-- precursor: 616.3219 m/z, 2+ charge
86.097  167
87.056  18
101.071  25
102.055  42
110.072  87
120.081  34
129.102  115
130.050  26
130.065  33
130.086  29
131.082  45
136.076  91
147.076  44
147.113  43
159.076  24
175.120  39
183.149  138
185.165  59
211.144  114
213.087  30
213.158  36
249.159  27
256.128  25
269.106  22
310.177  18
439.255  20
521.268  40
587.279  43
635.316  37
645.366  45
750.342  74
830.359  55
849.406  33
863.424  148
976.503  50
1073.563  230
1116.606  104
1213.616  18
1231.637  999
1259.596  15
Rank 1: SAPLIDNPNYK (very high, 99%)
Elemental formula: C55H86N14O18 | Monoisotopic mass: 1230.6245 Da | Precursor error: +3.9 ppm | Intensity explained: 67% | Cleavages seen: 8 of 10 | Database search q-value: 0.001 | Protein: Calnexin (NEMVEDRAFT_v1g80092, A7RFV3) | Neutral mass: 1230.629 Da
Peak identities: 147.113: y(1)+ | 310.177: y(2)+ | 521.268: y(4)+ | 635.316: y(5)+ | 750.342: y(6)+ | 863.424: y(7)+ | 976.503: y(8)+ | 1073.563: y(9)+ | 159.076: b(2)+ | 256.128: b(3)+ | 129.102: y(1)-H2O+ | 130.086: y(1)-NH3+ | 131.082: a(2)+ | 1231.637: p+ | 439.255: int(PLID) | 86.097: imm L/I | 87.056: imm N | 136.076: imm Y

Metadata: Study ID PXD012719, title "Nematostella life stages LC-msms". The sample was taken from Nematostella vectensis. The proteins had been digested by trypsin. Spectra were acquired on Q Exactive. Multiply charged fragments may be listed at their singly charged m/z, since the data were charge-deconvoluted.